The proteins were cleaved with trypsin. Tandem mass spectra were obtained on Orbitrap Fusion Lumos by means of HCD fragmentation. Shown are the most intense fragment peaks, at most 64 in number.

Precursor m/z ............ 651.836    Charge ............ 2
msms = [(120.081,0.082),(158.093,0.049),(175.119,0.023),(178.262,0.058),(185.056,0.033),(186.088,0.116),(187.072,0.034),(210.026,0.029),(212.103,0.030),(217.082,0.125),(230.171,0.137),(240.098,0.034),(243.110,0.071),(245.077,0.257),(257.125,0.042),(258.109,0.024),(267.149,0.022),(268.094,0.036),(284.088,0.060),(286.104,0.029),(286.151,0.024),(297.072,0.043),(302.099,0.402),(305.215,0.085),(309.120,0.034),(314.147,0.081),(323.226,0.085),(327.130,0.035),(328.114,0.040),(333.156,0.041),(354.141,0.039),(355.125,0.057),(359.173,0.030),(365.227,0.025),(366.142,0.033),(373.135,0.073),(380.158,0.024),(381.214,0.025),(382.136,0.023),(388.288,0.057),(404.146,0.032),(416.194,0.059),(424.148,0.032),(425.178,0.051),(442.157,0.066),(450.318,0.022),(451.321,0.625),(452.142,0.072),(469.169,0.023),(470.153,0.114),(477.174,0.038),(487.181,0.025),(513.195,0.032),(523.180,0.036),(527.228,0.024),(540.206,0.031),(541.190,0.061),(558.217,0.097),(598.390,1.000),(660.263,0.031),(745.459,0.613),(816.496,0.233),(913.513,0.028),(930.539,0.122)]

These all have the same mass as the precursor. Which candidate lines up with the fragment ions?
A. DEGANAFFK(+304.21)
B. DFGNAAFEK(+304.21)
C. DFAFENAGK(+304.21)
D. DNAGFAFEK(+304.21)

Best fit: A
Looking at matched b and y ions, we get 10 for A, 1 for B, 1 for C and 1 for D.

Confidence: firm
Ions assigned:
451.32 y1+
598.39 y2+
745.46 y3+
816.50 y4+
930.54 y5+
245.08 b2+
302.10 b3+
373.14 b4+
487.18 b5+
558.22 b6+
913.51 y5-NH3+
284.09 b3-H2O+
355.13 b4-H2O+
469.17 b5-H2O+
470.15 b5-NH3+
540.21 b6-H2O+
541.19 b6-NH3+
217.08 a2+
158.09 internal AN-CO
186.09 internal AN
187.07 internal EG
240.10 internal EGA-H2O
243.11 internal GAN
257.13 internal ANA
258.11 internal EGA
314.15 internal GANA
333.16 internal NAF
120.08 immonium F
305.22 cleaved tag